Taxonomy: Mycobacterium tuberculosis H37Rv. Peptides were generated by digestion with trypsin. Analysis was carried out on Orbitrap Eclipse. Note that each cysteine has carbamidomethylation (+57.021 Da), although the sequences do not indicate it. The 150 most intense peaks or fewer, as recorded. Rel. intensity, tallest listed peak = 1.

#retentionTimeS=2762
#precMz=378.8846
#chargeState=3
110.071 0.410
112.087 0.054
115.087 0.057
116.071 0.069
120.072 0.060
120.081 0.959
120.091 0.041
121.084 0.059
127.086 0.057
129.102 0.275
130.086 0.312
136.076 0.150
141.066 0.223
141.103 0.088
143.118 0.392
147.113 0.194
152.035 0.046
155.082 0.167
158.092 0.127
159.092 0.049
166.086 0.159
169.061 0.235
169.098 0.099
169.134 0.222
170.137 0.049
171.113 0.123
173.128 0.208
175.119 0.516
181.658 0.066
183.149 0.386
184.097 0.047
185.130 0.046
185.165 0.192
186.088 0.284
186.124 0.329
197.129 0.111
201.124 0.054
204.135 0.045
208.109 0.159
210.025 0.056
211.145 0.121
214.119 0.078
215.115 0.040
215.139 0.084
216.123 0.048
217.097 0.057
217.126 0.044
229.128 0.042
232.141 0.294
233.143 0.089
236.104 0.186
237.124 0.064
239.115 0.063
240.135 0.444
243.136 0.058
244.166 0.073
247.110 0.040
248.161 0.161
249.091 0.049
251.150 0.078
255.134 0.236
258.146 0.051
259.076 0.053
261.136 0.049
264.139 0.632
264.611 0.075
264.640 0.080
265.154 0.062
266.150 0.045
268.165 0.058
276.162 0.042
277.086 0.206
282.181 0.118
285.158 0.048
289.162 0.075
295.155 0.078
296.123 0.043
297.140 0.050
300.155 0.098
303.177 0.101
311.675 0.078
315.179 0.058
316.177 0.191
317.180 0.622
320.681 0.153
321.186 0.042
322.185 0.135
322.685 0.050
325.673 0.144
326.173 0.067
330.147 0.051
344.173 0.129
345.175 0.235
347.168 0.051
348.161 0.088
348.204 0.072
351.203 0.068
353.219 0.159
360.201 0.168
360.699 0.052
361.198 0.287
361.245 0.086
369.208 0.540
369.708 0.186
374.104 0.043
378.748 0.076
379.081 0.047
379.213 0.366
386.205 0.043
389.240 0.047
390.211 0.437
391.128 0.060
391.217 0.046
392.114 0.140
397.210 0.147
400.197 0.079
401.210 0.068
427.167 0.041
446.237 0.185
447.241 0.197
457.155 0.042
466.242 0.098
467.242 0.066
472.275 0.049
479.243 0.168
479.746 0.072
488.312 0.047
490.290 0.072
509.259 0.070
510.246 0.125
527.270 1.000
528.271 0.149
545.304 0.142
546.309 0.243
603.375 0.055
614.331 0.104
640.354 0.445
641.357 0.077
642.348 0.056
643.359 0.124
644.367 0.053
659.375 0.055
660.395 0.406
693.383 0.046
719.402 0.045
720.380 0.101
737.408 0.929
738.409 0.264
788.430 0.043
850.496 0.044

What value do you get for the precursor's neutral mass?
Taking the proton mass 1.00728 off the m/z and then multiplying by 3 gives 1133.632 Da.

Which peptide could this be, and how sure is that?
- ANVIPLHTNR (very high, 99%)

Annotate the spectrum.
175.119 = y1; 289.162 = y2; 390.211 = y3; 527.270 = y4; 264.139 = y4(2+); 640.354 = y5; 320.681 = y5(2+); 737.408 = y6; 369.208 = y6(2+); 850.496 = y7; 186.088 = b2; 285.158 = b3; 509.259 = y4-H2O; 510.246 = y4-NH3; 255.134 = y4-H2O(2+); 311.675 = y5-H2O(2+); 719.402 = y6-H2O; 720.380 = y6-NH3; 360.201 = y6-H2O(2+); 169.061 = b2-NH3; 158.092 = a2; 348.204 = PLH internal; 466.242 = LHTN internal; 110.071 = immonium H; 112.087 = immonium R-NH3; 264.640 = y4(2+) iso1; 321.186 = y5(2+) iso1; 360.699 = y6-H2O(2+) iso1; 369.708 = y6(2+) iso1; 391.217 = y3 iso1; 528.271 = y4 iso1; 641.357 = y5 iso1; 738.409 = y6 iso1